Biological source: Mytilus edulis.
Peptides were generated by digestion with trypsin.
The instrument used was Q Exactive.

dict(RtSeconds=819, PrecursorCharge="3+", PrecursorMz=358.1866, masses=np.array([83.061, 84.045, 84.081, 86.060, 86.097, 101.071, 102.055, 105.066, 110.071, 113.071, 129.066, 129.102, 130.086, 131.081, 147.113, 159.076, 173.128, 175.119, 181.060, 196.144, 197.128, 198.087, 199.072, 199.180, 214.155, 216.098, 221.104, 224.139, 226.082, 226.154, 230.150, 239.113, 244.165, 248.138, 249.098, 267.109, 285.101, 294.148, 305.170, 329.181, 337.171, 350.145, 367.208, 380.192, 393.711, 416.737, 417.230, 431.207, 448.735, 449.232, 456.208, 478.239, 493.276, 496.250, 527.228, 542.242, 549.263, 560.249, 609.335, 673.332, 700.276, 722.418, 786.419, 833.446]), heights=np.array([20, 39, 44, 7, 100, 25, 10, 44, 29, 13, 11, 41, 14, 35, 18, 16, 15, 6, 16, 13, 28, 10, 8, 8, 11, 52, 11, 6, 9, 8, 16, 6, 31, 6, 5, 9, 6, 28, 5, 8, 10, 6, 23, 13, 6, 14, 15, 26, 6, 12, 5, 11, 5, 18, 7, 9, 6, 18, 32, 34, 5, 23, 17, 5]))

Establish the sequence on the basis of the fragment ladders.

The precursor m/z of 358.1866 at charge 3+ translates to a neutral mass of 1071.538 Da.

y ladder (C-terminus first), start = water + proton (19.018):
y1 147.113: +128.095 = K
y2 294.148: +147.035 = M(+15.99)
y3 431.207: +137.059 = H
y4 560.249: +129.042 = E
y5 673.332: +113.083 = L/I
y6 786.419: +113.087 = L/I
From the final y ion to the whole peptide (MH+): 286.13 = a gap that this step does not resolve

These singly charged ions give only part of the sequence: [286.13]LLEHM[Oxidation]K. Read L as L or I.

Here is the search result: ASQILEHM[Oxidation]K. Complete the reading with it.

The gap of 286.13 is ASQ, calculated 286.128.
The whole peptide comes to 1071.538 Da, against 1071.538 measured.

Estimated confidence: 99%
Peak assignments:
m/z 86.097: imm(L/I)
m/z 84.081: imm(K-NH3)
m/z 129.102: y1-H2O
m/z 84.045: imm(E-H2O)
m/z 131.081: a2
m/z 673.332: y5
m/z 609.335: y5-CH4SO
m/z 110.071: imm(H)
m/z 294.148: y2
m/z 431.207: y3
m/z 101.071: imm(Q)
m/z 367.208: y3-CH4SO
m/z 722.418: y6-CH4SO
m/z 147.113: y1
m/z 496.250: y4-CH4SO
m/z 560.249: y4
m/z 786.419: y6
m/z 159.076: b2
m/z 230.150: y2-CH4SO
m/z 130.086: y1-NH3
m/z 380.192: LEH internal
m/z 449.232: y7-NH3²⁺
m/z 102.055: imm(E)
m/z 337.171: y5²⁺
m/z 542.242: y4-H2O
m/z 329.181: SQI internal
m/z 527.228: LEHM[Oxidation] internal
m/z 448.735: y7-H2O²⁺
m/z 393.711: y6²⁺
m/z 493.276: ILEH internal
m/z 305.170: y5-CH4SO²⁺